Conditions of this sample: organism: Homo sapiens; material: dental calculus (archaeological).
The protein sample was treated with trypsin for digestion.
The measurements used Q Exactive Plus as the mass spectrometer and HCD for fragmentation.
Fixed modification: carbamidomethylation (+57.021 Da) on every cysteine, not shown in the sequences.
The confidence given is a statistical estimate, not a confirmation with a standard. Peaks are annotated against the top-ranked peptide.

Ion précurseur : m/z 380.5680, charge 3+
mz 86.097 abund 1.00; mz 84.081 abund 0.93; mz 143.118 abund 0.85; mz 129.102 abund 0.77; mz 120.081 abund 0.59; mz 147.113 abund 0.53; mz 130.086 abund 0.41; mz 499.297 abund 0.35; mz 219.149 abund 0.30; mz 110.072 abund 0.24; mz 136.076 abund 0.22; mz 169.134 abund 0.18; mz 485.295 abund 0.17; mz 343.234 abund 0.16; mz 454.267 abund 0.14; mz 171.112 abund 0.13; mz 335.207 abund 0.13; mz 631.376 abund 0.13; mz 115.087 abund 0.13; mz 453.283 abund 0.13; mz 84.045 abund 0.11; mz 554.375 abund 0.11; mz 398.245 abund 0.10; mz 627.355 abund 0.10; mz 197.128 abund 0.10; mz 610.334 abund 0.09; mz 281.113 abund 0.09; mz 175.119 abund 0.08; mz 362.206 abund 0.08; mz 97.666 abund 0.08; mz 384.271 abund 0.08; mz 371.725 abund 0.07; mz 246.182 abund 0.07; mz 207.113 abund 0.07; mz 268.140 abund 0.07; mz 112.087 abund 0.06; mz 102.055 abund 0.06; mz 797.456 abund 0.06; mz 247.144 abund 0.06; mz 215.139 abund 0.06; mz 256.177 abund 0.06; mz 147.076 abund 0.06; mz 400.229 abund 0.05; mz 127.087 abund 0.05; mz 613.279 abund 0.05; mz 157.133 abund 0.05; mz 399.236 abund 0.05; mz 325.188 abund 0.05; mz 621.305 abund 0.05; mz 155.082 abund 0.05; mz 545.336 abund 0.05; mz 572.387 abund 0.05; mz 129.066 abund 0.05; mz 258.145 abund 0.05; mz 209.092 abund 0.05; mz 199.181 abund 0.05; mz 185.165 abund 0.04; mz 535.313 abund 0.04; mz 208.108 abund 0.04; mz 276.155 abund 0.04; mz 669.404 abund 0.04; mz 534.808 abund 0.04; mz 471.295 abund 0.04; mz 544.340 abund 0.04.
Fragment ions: y1+ +K 147.113 | y2+ +V 246.182 | y3+ +P 343.234 | y4+ +Q 471.295 | y8++ 485.295 | b2+ +GL 171.112 | b5+ +VRK 554.375 | b6+ +N(+0.98) 669.404 | b6++ 335.207 | b7+ +Q 797.456 | b7++ 399.236 | y1-H2O+ 129.102 | y1-NH3+ 130.086 | y4-H2O+ 453.283 | y4-NH3+ 454.267 | a2+ 143.118 | internal QPV 325.188 | internal VRK 384.271 | internal RKN(+0.98) 400.229 | internal VRKN(+0.98) 499.297 | Imm-Q-NH3 84.045 | Imm-K-NH3 84.081 | Imm-L/I 86.097 | Imm-R-NH3 112.087
Interpretation: GLVRKN(+0.98)QPVK (0.98)
PTMs: deamidation on N6 | Monoisotopic mass: 1138.6822 Da | Mass error: -0.1 ppm | Share of listed intensity explained: 63% | Backbone bonds with an ion: 6 of 9 | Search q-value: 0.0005 | Measured neutral mass: 1138.682 Da